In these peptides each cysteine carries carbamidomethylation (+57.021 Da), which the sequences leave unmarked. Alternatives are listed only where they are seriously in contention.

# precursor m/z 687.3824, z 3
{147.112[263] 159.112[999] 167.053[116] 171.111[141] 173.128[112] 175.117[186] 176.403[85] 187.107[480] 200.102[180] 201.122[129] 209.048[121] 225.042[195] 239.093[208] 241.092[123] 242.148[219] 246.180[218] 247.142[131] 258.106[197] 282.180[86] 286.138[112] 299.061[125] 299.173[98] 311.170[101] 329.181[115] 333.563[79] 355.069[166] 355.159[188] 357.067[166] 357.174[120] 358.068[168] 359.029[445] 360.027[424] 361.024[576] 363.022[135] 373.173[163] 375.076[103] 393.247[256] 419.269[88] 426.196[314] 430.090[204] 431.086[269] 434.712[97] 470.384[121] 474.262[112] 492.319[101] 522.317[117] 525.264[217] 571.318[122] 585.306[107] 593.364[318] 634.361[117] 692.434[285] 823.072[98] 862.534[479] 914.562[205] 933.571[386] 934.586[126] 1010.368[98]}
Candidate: SVADAVAQSGLQAGLVTVFVK [almost certain, 99%]
Modifications: none; Calculated monoisotopic mass: 2059.1314 Da; Error: -2.9 ppm; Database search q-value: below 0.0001; Protein: YjbQ family protein (NITMOv2_0798, A0A0K2G8E6); Position in protein: 24-44; Taxon: Nitrospira moscoviensis; Residues the ladder does not order: S1-V2, A3-D4, A5-Q12, G14-L15
Explained peaks: 147.112: y1, 159.112: a2, 171.111: internal-VA, 173.128: internal-VT-28, 187.107: b2, 200.102: internal-AQ, 201.122: internal-VT, 242.148: internal-LQ, 246.180: y2, 247.142: internal-VF, 258.106: internal-ADA, 286.138: internal-VAD, 355.159: b4-18, 357.174: internal-VADA, 373.173: b4, 393.247: y3, 426.196: b5-18, 492.319: y4, 522.317: y10-18^2, 525.264: b6-18, 593.364: y5, 692.434: y6, 862.534: y8, 933.571: y9

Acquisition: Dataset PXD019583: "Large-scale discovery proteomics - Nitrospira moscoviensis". The analysed material came from Nitrospira moscoviensis. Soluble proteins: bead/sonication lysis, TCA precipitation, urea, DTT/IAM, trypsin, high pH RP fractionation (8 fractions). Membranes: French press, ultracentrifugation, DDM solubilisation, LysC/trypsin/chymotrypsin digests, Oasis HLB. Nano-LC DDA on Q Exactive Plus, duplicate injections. Experimental condition: run type: fraction series; strain: M-1; genome: NZ_CP011801.1; material: cells; medium: NOB mineral salts medium with nitrite; setting: membrane bioreactor, steady state; extract: soluble protein fraction, high pH reversed-phase fractionated; fraction: high pH fraction 8. Proteins were digested with trypsin.